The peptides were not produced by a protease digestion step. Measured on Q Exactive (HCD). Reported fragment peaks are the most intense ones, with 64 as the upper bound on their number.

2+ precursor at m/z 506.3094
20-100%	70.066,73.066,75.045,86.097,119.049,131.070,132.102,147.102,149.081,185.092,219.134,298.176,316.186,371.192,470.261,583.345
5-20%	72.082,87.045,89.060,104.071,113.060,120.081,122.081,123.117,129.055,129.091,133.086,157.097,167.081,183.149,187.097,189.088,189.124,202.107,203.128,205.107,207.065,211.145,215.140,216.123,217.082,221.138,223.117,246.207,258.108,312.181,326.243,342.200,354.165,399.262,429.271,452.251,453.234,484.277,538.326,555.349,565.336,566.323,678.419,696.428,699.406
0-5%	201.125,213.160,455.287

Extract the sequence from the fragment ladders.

The precursor sits at m/z 506.3094 with charge 2+, so the neutral mass is 1010.604 Da.

y-ion series, C-terminus onward, starting at 19.018 (water plus a proton):
y1 132.102: +113.084 = L/I
y2 219.134: +87.032 = S
y3 316.186: +97.052 = P
y4 429.271: +113.085 = L/I
MH+ exceeds the last y ion by 582.34, corresponding to a gap, not read here

b ions: N-terminus first, starting mass one proton (1.007):
b2 258.108: +257.101 = a mass that would fit A + W, or E + Q
b3 371.192: +113.084 = L/I
b4 470.261: +99.069 = V
b5 583.345: +113.084 = L/I
b6 696.428: +113.083 = L/I
From: last b ion; to: whole peptide (MH+ - H2O); difference: 297.17 = a gap, not read here

These singly charged ions give only part of the sequence: (257.101 Da)LVLLPSL. Read L as L or I.

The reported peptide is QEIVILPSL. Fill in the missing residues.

257.101: QE, 257.101 by calculation
Its calculated mass is 1010.601 Da, and the precursor gives 1010.604.

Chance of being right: 99%
Annotated peaks:
m/z 132.102: y_1
m/z 219.134: y_2
m/z 316.186: y_3
m/z 429.271: y_4
m/z 258.108: b_2
m/z 371.192: b_3
m/z 470.261: b_4
m/z 583.345: b_5
m/z 696.428: b_6
m/z 201.125: y_2-H2O
m/z 298.176: y_3-H2O
m/z 354.165: b_3-NH3
m/z 452.251: b_4-H2O
m/z 453.234: b_4-NH3
m/z 565.336: b_5-H2O
m/z 566.323: b_5-NH3
m/z 678.419: b_6-H2O
m/z 555.349: a_5
m/z 157.097: PS-CO internal
m/z 167.081: PS-H2O internal
m/z 183.149: LP-CO internal
m/z 185.092: PS internal
m/z 211.145: LP internal
m/z 213.160: IV internal
m/z 326.243: IVI internal
m/z 342.200: EIV internal
m/z 455.287: EIVI internal
m/z 70.066: immonium P
m/z 72.082: immonium V
m/z 86.097: immonium L/I